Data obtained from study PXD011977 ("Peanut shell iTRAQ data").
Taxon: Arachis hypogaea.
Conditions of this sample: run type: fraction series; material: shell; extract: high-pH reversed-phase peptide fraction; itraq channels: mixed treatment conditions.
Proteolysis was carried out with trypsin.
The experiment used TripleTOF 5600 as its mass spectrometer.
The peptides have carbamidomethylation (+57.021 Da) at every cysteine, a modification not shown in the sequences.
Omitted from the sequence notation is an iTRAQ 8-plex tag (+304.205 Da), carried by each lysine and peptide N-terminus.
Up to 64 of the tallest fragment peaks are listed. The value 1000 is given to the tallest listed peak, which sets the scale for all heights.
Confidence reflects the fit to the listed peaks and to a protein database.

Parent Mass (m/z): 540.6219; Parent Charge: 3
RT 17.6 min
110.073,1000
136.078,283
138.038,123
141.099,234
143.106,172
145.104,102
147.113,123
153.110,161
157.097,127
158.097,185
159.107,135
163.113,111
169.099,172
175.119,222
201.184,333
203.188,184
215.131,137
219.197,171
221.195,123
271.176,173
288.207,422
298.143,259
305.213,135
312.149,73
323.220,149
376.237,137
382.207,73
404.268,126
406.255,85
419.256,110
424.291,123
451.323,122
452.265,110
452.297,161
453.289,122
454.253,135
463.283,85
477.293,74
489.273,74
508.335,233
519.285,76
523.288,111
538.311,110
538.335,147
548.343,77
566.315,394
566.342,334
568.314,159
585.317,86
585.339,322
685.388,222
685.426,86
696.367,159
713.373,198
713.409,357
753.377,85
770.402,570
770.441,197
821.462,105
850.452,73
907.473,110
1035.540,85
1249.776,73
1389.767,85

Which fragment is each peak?
y1 +R at 175.119 | y2 +L at 288.207 | y5 +PAE at 585.339 | y7 +GQ at 770.402 | b2 +FN at 566.315 | b4 +FH at 850.452 | b5 +G at 907.473 | b6 +Q at 1035.540 | y2-NH3 at 271.176 | y5-NH3 at 568.314 | y7-NH3 at 753.377 | b3-NH3 at 696.367 | a1 at 424.291 | a2 at 538.335 | a3 at 685.388 | imm(H) at 110.073 | cleaved tag at 305.213

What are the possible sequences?
FNFHGQPAELR
Posterior probability: 98%
Close rivals: none